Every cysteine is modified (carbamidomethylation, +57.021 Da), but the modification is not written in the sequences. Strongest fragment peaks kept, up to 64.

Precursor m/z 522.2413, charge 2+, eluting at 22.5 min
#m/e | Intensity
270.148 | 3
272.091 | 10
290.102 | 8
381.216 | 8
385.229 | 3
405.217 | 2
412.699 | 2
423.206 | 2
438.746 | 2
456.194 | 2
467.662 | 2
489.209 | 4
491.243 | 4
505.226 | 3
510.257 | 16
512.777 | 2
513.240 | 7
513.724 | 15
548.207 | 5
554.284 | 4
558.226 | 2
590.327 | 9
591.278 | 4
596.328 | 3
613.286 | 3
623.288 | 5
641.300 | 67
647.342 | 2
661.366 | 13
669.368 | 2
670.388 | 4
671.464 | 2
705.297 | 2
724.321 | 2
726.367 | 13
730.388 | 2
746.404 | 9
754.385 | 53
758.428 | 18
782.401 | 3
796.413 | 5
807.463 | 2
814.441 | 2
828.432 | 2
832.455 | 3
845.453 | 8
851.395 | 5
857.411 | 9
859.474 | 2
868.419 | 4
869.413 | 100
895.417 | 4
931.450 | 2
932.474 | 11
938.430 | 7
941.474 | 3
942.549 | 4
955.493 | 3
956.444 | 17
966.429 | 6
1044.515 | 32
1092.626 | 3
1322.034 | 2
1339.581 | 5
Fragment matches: 381.216: y3 +SFK; 510.257: y4 +E; 641.300: y5 +M; 754.385: y6 +L; 869.413: y7 +N(deam); 956.444: y8 +S; 290.102: b3 +SSN(deam); 623.288: y5-H2O; 851.395: y7-H2O; 938.430: y8-H2O; 272.091: b3-H2O; 513.240: precursor-H2O²⁺; 513.724: precursor-NH3²⁺
Potential peptides: {"SSN(deam)LMESFK": 0.99}
Precursor mass error: +3.8 ppm | Bond coverage: 6 of 8 | Order not shown by the fragments: S7-K9

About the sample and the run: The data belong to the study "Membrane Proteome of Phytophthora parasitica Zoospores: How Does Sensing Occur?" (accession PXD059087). The sample was prepared from Phytophthora nicotianae. Recorded for this sample: material: zoospore flagella membrane fraction; time: zoospore stage; medium: V8 liquid medium, then 2% water agar for 7 days, zoospores released in water; extract: membrane-enriched (Mem-PER), SDS-PAGE gel band in-gel tryptic digest. For digestion, trypsin was used. For these measurements the instrument was timsTOF Pro.